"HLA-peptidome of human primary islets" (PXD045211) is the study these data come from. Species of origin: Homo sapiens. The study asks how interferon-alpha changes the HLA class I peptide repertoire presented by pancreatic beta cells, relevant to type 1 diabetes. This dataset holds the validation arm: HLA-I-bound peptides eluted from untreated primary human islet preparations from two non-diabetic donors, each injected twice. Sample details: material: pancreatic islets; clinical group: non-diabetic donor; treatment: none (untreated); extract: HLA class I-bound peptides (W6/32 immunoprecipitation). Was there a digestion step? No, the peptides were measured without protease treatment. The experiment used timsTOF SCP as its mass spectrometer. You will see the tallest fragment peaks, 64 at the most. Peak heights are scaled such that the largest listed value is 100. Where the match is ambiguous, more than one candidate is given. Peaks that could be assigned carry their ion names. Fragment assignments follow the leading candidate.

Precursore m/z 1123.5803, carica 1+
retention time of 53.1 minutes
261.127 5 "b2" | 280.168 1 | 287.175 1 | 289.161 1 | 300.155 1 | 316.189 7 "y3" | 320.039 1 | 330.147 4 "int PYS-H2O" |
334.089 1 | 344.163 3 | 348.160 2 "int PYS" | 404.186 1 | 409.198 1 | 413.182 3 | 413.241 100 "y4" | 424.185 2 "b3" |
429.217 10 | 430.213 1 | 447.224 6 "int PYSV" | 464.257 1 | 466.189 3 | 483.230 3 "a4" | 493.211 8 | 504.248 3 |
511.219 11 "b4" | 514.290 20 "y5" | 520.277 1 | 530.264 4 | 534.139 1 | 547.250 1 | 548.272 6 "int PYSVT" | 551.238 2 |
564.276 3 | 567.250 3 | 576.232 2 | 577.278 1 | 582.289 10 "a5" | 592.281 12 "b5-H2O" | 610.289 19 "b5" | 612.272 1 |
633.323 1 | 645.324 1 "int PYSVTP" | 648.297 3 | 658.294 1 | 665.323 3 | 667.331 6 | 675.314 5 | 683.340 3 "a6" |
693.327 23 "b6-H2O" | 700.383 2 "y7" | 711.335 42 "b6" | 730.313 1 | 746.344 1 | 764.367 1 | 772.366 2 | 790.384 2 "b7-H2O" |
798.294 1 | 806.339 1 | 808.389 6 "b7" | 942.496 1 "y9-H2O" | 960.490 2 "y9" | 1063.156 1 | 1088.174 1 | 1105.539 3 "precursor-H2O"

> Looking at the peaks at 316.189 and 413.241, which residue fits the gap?
Observed difference: 97.052. Matching residue: proline (P). Residue mass: 97.053.

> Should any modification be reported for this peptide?
No, there is none to report.

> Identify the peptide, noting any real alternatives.
1) YPYSVTPPSL (99%)

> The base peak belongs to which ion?
What appears at m/z 413.241 is y4, namely the last 4 residues (PPSL), charge 1+.